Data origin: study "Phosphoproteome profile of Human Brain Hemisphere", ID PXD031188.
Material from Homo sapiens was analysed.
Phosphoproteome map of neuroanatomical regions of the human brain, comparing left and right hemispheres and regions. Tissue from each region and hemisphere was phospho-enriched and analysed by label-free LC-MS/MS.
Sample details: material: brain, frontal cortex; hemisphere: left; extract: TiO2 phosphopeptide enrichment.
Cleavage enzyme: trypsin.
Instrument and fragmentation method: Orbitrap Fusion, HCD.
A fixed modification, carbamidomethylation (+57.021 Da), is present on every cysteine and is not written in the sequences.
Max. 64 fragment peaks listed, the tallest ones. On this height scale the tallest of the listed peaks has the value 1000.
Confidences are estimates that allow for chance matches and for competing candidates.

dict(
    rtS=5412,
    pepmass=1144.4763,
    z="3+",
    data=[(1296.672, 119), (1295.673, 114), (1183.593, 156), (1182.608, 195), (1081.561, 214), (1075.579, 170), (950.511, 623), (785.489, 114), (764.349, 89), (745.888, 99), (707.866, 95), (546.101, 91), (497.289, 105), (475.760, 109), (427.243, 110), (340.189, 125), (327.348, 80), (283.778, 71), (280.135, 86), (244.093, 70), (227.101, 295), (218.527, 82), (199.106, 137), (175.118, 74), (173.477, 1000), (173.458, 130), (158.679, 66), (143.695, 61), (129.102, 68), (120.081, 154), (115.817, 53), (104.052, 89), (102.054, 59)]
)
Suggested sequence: GDMS[+79.9663]DEDDENEFFDAPEIITMPENLGHKR
Confidence: high
Formula: C141H212N37O57PS2 | Theoretical neutral mass: 3430.4007 Da | Precursor mass error: +1.9 ppm | Matched intensity: 39% | Source protein: Oxysterol-binding protein 1 (OSBP, P22059) | Position in protein: 348-376 | Residues the ladder does not order: G1-I18, E23-L25, G26-K28
Peaks accounted for:
  950.511 y8
  1081.561 y9
  1182.608 y10
  120.081 F immonium
  1296.672 y11 iso1
  1295.673 y11
  427.243 y7^2+
  475.760 y8^2+
  497.289 y4
  104.052 M immonium
  175.118 y1
  102.054 E immonium